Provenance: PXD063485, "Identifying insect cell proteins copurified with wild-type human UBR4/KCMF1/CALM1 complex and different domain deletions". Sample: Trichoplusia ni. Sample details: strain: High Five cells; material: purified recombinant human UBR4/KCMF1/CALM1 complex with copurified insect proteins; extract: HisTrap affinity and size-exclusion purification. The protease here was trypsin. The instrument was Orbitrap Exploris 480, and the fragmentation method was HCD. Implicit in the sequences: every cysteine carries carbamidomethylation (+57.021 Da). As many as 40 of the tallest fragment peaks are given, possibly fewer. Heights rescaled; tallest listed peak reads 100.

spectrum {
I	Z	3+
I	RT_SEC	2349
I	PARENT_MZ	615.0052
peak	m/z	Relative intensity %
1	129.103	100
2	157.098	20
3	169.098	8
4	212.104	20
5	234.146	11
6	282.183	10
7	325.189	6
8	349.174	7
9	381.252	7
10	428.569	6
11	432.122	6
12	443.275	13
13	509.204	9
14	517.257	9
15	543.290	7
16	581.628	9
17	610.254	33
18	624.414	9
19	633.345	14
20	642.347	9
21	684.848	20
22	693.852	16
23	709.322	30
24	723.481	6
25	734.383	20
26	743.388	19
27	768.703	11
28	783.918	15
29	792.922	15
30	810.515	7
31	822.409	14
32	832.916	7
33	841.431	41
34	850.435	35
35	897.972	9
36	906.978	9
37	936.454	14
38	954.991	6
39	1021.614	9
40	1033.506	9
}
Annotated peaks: [(129.103, "y1-H2O"), (234.146, "y2"), (282.183, "int. PAL"), (325.189, "int. PNI"), (349.174, "y3"), (381.252, "int. PALV"), (509.204, "y4"), (517.257, "y9++"), (610.254, "y5"), (624.414, "b6"), (693.852, "y13-NH3++"), (709.322, "y6"), (723.481, "b7"), (810.515, "b8"), (822.409, "y7"), (936.454, "y8"), (1021.614, "b10"), (1033.506, "y9")]
Candidate: LTKPALVSPNIVTCDSK (confidence 0.99)
Modified residues: only the fixed ones
Molecular formula: C80H139N21O26S
Mass error: +0.9 ppm
Matched intensity: 49%
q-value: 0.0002
Protein: Trafficking protein particle complex subunit 13 (LOC113498428, A0A7E5W0R5)
Observed mass: 1841.994 Da
Order not shown by the fragments: L1-L6, S16-K17